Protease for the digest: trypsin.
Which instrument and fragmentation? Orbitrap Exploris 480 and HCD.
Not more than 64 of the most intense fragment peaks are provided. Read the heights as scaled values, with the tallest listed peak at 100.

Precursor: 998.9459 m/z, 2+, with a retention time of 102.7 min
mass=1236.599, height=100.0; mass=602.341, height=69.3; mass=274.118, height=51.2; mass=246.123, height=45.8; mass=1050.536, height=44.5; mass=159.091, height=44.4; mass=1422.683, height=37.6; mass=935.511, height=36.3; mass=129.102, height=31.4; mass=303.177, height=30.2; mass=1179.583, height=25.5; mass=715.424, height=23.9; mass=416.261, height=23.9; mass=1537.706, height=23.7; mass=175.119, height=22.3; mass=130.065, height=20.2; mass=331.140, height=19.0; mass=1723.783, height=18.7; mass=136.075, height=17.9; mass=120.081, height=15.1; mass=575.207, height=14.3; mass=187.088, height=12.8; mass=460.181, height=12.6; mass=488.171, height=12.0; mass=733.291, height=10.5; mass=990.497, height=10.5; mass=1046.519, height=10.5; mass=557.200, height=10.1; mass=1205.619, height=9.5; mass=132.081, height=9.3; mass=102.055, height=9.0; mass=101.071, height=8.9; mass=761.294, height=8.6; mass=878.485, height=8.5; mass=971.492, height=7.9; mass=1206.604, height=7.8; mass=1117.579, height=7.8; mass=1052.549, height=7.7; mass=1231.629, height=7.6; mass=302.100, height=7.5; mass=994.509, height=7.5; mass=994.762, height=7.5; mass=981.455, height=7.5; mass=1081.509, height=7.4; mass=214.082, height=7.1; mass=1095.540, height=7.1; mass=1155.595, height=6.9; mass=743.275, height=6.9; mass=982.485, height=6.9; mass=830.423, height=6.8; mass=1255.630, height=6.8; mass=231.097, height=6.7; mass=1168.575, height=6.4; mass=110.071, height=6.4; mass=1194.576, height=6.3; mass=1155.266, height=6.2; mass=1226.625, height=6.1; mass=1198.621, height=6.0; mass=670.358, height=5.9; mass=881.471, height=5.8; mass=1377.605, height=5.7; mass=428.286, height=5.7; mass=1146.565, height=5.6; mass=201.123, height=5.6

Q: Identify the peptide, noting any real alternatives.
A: SWGEDWGEDGYIWIQR (very strong, 99%)

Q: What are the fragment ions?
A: 101.071 imm(Q); 102.055 imm(E); 136.075 imm(Y); 159.091 imm(W); 175.119 y1; 246.123 a2; 274.118 b2; 302.100 int. GED; 303.177 y2; 331.140 b3; 416.261 y3; 460.181 b4; 557.200 b5-H2O; 575.207 b5; 602.341 y4; 715.424 y5; 733.291 a6; 743.275 b6-H2O; 761.294 b6; 878.485 y6; 935.511 y7; 1050.536 y8; 1179.583 y9; 1236.599 y10; 1422.683 y11; 1537.706 y12; 1723.783 y14

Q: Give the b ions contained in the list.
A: b2, b3, b4, b5 and b6.